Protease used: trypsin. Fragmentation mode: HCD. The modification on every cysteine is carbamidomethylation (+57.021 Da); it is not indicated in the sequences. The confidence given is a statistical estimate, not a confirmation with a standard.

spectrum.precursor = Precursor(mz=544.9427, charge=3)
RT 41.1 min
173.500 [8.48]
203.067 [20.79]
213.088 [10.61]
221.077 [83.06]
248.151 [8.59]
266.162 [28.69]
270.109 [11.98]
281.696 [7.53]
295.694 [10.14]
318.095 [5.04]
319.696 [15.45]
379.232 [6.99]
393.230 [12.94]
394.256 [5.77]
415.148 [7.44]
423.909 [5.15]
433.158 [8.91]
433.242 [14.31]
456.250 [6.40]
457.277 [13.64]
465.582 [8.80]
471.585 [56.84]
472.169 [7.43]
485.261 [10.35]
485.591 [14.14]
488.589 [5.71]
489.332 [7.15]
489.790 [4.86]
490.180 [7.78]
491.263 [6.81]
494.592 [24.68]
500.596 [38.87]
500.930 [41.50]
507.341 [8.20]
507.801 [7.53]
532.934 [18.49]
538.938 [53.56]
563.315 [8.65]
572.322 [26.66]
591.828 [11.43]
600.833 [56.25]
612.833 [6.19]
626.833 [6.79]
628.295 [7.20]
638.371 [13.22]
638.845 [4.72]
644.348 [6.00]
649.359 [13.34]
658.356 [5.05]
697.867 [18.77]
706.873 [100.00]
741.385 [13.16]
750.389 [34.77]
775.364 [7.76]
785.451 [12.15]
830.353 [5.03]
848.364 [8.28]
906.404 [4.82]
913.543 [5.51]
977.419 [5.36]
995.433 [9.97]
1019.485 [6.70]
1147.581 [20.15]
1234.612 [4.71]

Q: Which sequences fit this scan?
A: {"HKKLMFKTEGPDSD": "secure"}

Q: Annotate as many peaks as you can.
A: 706.873 b12++, 221.077 y2, 600.833 b10++, 538.938 prec-H2O+++, 750.389 b13++, 266.162 b2, 572.322 b9++, 203.067 y2-H2O, 697.867 b12-H2O++, 319.696 b5++, 457.277 b7++, 649.359 b11++, 741.385 b13-H2O++, 393.230 b6++, 785.451 b6, 270.109 internal-GPD, 591.828 b10-H2O++, 213.088 internal-PD, 995.433 y9, 433.158 y4, 563.315 b9-H2O++, 248.151 b2-H2O, 848.364 y8, 507.341 b4, 490.180 y5, 507.801 b8++, 415.148 y4-H2O, 472.169 y5-H2O, 489.332 b4-H2O, 394.256 b3, 913.543 b7, 977.419 y9-H2O, 318.095 y3-H2O, 830.353 y8-H2O

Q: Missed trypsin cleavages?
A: Missed cleavage count: 3; located after K2, K3 and K7.

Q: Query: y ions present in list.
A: y2, y4, y5, y8 and y9.

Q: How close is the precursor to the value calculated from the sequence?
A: Theoretical m/z 544.9399; mass error +5.2 ppm.